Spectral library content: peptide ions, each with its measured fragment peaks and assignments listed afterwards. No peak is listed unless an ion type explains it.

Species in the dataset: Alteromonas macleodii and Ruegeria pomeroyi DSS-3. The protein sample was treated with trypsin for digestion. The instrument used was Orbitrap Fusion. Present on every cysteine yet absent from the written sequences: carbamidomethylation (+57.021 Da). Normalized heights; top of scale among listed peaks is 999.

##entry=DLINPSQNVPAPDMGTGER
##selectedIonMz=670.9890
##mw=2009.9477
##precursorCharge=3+
      m/e  Relative     label
 1030.460       999     y(10)
  981.502        45      b(9)
  933.406        81      y(9)
  882.430       106      b(8)
  865.406        50  b(8)-NH3
  862.371       442      y(8)
  768.385        38      b(7)
  765.315       127      y(7)
  650.291       388      y(6)
  526.261       148 int. PSQNV
  519.252       120      y(5)
  515.734        59   y(10)²⁺
  467.206        31    y(9)²⁺
  462.229        31      y(4)
  456.245        67      b(4)
  431.689       257    y(8)²⁺
  427.193       224 int. NPSQ
  342.205        92      b(3)
  313.150        58  int. PSQ
  295.139        61 int. PSQ-H2O
  243.108        34   int. QN
  229.118       332      b(2)
  228.134        70   int. IN
  213.087       105   int. PD
  212.102        33   int. NP
  201.123       339      a(2)
  185.092        56   int. PS
  175.119       103      y(1)
  169.097       123   int. PA
Probability correct: 99%

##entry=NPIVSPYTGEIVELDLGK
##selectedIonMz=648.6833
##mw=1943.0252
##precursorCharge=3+
      m/e  Relative     label
 1058.513       327     b(10)
  886.529       264      y(8)
  773.439       999      y(7)
  674.371       767      y(6)
  545.332       461      y(5)
  511.288       341      b(5)
  432.245       355      y(4)
  424.255       270      b(4)
  325.186       548      b(3)
  317.219       524      y(3)
  288.116       199  int. TGE
  204.134       439      y(2)
Probability correct: 99%

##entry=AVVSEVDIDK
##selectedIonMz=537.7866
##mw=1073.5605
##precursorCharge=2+
      m/e  Relative     label
  904.460       750      y(8)
  805.392       999      y(7)
  718.360       262      y(6)
  589.318       283      y(5)
  490.250       317      y(4)
  443.213        63 int. VDID
  431.177       323 int. SEVD
  415.219        53 int. VVSE
  375.223       276      y(3)
  344.145       103  int. EVD
  328.185        55  int. VDI
  326.135        57 int. EVD-H2O
  316.150       178  int. VSE
  298.139       170 int. VSE-H2O
  270.181        93      b(3)
  262.139       355      y(2)
  229.117       130   int. EV
  217.081       266   int. SE
  201.123       147 int. EV-CO
  189.086        61 int. SE-CO
  187.107       124   int. VS
  171.112       985      b(2)
  169.097        54 int. VS-H2O
  159.113        91 int. VS-CO
Probability correct: 99%

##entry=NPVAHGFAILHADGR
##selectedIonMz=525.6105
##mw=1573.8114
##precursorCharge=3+
      m/e  Relative     label
 1056.558       414     y(10)
  999.537       154      y(9)
  852.474       218      y(8)
  794.392       195      b(8)
  781.432       134      y(7)
  668.347       438      y(6)
  632.830       201   y(12)²⁺
  597.310       339   y(11)²⁺
  555.262       754      y(5)
  528.782       187   y(10)²⁺
  418.205       420      y(4)
  413.190       155 int. AHGF
  347.167       175      y(3)
  311.170       185      b(3)
  294.144       276  b(3)-NH3
  278.135       344    y(5)²⁺
  232.140       999      y(2)
  212.102       152      b(2)
  209.103       328   int. AH
  175.119       567      y(1)
  158.092       151  y(1)-NH3
Probability correct: 99%